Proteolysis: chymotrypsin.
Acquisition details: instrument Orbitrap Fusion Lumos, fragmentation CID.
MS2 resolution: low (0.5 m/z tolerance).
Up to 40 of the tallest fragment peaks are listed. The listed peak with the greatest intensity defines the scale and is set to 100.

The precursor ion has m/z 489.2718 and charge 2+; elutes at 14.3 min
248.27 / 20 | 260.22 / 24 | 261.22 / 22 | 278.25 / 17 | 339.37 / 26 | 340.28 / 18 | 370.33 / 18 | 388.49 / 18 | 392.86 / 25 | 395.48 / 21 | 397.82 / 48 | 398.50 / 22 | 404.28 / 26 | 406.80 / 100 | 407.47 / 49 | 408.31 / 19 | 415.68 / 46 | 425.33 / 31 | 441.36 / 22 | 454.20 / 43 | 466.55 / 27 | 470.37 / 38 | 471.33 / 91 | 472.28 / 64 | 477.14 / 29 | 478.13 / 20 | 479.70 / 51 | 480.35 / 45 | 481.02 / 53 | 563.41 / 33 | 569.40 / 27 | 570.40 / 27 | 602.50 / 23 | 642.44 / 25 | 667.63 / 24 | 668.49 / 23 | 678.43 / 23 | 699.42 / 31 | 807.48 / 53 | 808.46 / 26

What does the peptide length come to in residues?
Residue count: 8.

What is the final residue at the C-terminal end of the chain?
That is phenylalanine (F).

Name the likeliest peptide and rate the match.
AVEDRKLF
Probability: 99%

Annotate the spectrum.
y6(2+) = 404.28; b7(2+) = 406.80; y3 = 407.47; y3 iso1 = 408.31; precursor-H2O(2+) = 480.35; y4 = 563.41; y5 = 678.43; b6 = 699.42; y6 = 807.48; y6 iso1 = 808.46

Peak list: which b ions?
b6 and b7.

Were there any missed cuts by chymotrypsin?
The count is 1, after L7.

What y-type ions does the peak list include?
y3, y4, y5 and y6.